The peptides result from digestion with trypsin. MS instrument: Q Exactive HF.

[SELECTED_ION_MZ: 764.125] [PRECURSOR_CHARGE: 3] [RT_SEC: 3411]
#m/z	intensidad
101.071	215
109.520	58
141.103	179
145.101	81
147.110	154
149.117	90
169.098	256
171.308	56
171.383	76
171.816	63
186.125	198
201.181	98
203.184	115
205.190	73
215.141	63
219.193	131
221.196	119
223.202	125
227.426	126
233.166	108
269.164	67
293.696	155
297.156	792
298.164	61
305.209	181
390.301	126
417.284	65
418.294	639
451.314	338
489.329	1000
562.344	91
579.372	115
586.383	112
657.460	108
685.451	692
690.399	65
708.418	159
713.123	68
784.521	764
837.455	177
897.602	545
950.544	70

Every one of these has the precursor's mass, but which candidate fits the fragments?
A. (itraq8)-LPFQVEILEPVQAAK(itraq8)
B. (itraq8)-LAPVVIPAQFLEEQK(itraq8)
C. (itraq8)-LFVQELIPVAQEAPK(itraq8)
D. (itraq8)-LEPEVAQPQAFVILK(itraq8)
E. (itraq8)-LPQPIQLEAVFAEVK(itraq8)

Best fit: B
The b and y ion matches total 2 for A, 11 for B, 2 for C, 2 for D and 2 for E.

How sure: 99%
Assignments:
- 101.07: imm. Q
- 141.10: internal AP-CO
- 169.10: internal AP
- 297.16: internal PAQ
- 305.21: intact tag
- 390.30: a1
- 418.29: b1
- 451.31: y1
- 489.33: b2
- 562.34: y2-NH3
- 579.37: y2
- 586.38: b3
- 657.46: a4
- 685.45: b4
- 690.40: y3-H2O
- 708.42: y3
- 784.52: b5
- 837.46: y4
- 897.60: b6
- 950.54: y5